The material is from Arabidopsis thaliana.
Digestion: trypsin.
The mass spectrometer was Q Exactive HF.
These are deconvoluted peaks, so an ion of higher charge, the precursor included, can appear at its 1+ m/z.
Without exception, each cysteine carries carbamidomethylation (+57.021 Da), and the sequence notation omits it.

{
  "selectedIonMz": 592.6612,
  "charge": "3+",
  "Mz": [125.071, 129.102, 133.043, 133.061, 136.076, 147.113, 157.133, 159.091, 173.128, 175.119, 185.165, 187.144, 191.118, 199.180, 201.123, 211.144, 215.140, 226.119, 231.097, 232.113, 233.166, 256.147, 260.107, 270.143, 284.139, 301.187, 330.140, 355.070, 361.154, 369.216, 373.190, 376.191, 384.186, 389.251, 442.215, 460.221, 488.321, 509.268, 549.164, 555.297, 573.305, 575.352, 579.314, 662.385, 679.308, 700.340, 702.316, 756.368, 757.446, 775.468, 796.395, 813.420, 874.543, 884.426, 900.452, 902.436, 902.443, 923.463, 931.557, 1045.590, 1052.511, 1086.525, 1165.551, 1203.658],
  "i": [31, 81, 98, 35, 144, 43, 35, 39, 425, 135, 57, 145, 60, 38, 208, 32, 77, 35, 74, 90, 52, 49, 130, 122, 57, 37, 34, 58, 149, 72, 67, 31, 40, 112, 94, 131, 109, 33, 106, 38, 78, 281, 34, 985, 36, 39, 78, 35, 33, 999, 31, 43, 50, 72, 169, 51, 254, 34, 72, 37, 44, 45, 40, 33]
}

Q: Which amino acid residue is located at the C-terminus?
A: Arginine, written R.

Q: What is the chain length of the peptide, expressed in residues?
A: The peptide is 17 residues long.

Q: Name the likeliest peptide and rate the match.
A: SICVLSANGVISSVTLR
P(correct): 99%
Other possibilities: none in contention

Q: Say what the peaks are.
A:
775.468,y(7)
662.385,y(6)
173.128,a(2)
575.352,y(5)
902.443,b(9)
201.123,b(2)
361.154,b(3)
187.144,int(TL-CO)
175.119,y(1)
460.221,b(4)
260.107,int(CV)
389.251,y(3)
488.321,y(4)
133.043,imm(C(cam))
442.215,b(4)-H2O
232.113,int(CV-CO)
573.305,b(5)
215.140,int(TL)
884.426,b(9)-H2O
931.557,y(9)
373.190,int(ICV)
874.543,y(8)
555.297,b(5)-H2O
330.140,int(SANG)

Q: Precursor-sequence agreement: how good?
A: Calc. m/z 592.6610, error +0.4 ppm.

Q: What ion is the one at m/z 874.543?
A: The peak at m/z 874.543 is assigned to y(8), which represents the last 8 residues (VISSVTLR), charge 1+.

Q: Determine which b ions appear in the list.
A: b2, b3, b4, b5 and b9.